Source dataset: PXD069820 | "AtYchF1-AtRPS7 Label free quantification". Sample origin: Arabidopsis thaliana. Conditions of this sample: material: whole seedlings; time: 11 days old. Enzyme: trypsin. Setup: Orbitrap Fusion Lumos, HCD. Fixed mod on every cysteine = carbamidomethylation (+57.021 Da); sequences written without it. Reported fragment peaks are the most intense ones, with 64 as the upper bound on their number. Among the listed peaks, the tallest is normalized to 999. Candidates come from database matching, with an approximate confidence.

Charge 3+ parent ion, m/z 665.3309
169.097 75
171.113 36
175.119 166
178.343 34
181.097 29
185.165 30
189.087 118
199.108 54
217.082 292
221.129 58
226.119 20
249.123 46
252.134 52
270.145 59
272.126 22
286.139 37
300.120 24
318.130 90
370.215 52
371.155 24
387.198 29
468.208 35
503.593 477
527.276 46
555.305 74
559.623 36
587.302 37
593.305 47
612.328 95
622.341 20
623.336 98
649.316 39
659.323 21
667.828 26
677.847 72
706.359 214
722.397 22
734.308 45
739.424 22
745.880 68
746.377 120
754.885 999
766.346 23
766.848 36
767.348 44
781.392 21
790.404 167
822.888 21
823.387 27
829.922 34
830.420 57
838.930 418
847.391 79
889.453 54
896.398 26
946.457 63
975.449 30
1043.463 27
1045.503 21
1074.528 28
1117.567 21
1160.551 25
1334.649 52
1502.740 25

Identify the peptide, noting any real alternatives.
SETPAPGMNGAIEVPRPDR (confidence 99%)

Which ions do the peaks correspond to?
754.885,y14++
838.930,y16++
217.082,b2+
706.359,y13++
790.404,y15++
175.119,y1+
746.377,y14-NH3++
189.087,a2+
612.328,y11++
318.130,b3+
169.097,int(PA)
555.305,y10++
677.847,y12++
745.880,y14-H2O++
270.145,int(TPA)
830.420,y16-NH3++
889.453,y17++
199.108,int(TP)
370.215,y6++
252.134,int(TPA-H2O)
593.305,y17+++
559.623,y16+++
468.208,b5-H2O+
829.922,y16-H2O++
387.198,y3+
181.097,int(TP-H2O)
300.120,b3-H2O+
739.424,y6+
722.397,y6-NH3+
659.323,precursor-H2O+++
781.392,y15-H2O++
622.341,y5-H2O+
226.119,int(APG)
Likely co-fragmented peptide: GIDVVLNDESNR/2 at m/z 665.84, with b2+ 171.113, b3+ 286.139, y6+ 734.308, y7+ 847.391, y8+ 946.457, y10+ 1160.551